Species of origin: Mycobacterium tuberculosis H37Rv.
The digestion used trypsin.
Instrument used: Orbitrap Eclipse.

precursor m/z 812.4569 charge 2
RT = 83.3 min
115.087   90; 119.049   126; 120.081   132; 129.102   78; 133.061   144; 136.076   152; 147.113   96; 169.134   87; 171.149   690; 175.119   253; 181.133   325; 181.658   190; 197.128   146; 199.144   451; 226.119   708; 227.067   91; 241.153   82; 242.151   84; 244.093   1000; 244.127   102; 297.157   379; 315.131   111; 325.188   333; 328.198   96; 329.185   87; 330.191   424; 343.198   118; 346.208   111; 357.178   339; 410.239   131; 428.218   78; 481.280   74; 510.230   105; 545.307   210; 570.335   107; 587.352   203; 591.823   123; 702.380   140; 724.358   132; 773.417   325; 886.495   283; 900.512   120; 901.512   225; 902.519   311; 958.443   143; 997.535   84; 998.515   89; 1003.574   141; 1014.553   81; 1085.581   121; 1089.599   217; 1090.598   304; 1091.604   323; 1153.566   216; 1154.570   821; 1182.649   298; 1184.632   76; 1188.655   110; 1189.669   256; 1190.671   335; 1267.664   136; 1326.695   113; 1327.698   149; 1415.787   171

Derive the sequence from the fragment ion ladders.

Taking the precursor at m/z 812.4569 with its charge of 2+, we get a neutral mass of 1622.899 Da.

y ladder as read from the C-terminus, with water plus a proton (19.018) as the base:
y1 147.113: +128.095 = K
y3 346.208: +199.095 = a mass that would fit A + Q
y5 587.352: +241.144 = a mass that would fit L/I + Q
y6 702.380: +115.028 = D
y7 773.417: +71.037 = A
y8 886.495: +113.078 = L/I
y9 1014.553: +128.058 = Q
y10 1085.581: +71.028 = A
y11 1182.649: +97.068 = P
y13 1326.695: +144.046 = a mass that would fit G + S
From the last y ion to the intact peptide (MH+): 297.21 = an unread stretch

The steps fix (297.21 Da)(144.046 Da)PAQLAD(241.144 Da)(199.095 Da)K, where a mass stands for residues that they leave open. Mass does not tell L from I, so L stands for either.

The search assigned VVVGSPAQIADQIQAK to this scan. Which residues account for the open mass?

297.21 = VVV (calculated 297.205)
144.046 = GS (calculated 144.053)
241.144 = QI (calculated 241.143)
199.095 = QA (calculated 199.096)
Its calculated mass is 1622.899 Da, and the precursor gives 1622.899.

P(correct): 99%
Labelled peaks:
- 147.113: y1
- 346.208: y3
- 587.352: y5
- 702.380: y6
- 773.417: y7
- 886.495: y8
- 1014.553: y9
- 1085.581: y10
- 1182.649: y11
- 591.823: y11++
- 1326.695: y13
- 199.144: b2
- 129.102: y1-H2O
- 328.198: y3-H2O
- 329.185: y3-NH3
- 570.335: y5-NH3
- 997.535: y9-NH3
- 181.133: b2-H2O
- 171.149: a2
- 226.119: int(VGS-H2O)
- 244.127: int(VGS)
- 297.157: int(PAQ)
- 315.131: int(ADQ)
- 343.198: int(VVGS)
- 357.178: int(DQI)
- 410.239: int(PAQI)
- 481.280: int(PAQIA)
- 1327.698: y13 M+1